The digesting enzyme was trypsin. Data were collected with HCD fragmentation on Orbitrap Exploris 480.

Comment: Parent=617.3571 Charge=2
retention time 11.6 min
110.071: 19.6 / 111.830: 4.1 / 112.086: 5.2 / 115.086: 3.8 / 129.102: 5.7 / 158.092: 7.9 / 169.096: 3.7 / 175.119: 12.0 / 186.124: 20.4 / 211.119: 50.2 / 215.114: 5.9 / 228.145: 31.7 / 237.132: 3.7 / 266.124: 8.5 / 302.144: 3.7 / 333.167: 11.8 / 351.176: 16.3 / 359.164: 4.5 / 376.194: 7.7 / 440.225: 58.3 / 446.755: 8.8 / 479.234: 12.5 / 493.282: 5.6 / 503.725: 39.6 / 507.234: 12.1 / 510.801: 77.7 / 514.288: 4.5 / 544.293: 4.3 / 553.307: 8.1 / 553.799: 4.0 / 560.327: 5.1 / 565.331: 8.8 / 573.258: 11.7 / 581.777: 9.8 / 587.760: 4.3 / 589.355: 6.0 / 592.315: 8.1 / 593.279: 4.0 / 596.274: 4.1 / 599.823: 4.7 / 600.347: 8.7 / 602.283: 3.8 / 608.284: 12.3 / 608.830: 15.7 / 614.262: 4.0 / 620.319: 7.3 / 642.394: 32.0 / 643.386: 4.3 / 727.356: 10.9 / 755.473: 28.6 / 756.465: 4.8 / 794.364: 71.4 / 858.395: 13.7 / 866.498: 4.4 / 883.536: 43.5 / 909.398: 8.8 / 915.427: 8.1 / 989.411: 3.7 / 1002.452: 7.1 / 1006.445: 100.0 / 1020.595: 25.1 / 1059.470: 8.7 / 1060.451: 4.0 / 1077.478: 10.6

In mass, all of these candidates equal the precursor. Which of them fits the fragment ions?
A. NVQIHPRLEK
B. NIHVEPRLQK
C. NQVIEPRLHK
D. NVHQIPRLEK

D, that is, NVHQIPRLEK. Count of matched b and y ions: 5 for A, 1 for B, 1 for C and 9 for D.

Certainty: confident, 99%
Ion assignments: y5 at 642.39; y6 at 755.47; y7 at 883.54; y8 at 1020.60; y8^2+ at 510.80; y9^2+ at 560.33; b3 at 351.18; b4 at 479.23; b5 at 592.32; y1-H2O at 129.10; y7-NH3 at 866.50; b3-H2O at 333.17; a2 at 186.12; Imm-H at 110.07; Imm-R-NH3 at 112.09